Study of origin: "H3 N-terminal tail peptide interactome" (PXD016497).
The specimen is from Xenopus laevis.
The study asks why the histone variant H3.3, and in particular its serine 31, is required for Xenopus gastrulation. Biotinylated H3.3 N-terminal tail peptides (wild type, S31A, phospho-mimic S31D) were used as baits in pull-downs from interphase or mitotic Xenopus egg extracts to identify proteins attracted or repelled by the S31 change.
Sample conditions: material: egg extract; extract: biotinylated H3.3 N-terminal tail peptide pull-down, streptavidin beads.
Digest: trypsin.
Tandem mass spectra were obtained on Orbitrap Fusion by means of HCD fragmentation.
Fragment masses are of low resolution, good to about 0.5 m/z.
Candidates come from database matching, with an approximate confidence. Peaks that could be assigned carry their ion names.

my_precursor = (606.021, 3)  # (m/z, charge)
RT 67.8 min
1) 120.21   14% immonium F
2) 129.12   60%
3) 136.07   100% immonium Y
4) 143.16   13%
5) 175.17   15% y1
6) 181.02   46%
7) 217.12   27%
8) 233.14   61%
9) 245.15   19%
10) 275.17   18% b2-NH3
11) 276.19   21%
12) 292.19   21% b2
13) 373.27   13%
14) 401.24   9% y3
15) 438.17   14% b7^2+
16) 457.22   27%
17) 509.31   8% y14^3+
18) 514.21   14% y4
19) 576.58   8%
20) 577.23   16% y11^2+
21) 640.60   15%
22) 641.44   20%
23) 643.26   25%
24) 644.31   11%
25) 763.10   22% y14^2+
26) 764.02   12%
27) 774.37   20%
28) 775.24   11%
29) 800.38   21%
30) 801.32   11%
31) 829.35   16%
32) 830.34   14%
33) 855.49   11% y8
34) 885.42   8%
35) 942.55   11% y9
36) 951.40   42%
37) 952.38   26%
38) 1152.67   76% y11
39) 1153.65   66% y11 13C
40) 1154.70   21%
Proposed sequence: YQPFKPLSNGGIIILR [almost certain]
Modifications: none; Molecular formula: C86H138N22O21; Explained intensity: 42%; Cleavages seen: 7 of 15; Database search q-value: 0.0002; From protein: 26S proteasome non-ATPase regulatory subunit 1 (psmd1.L, Q4V874); Observed mass: 1815.041 Da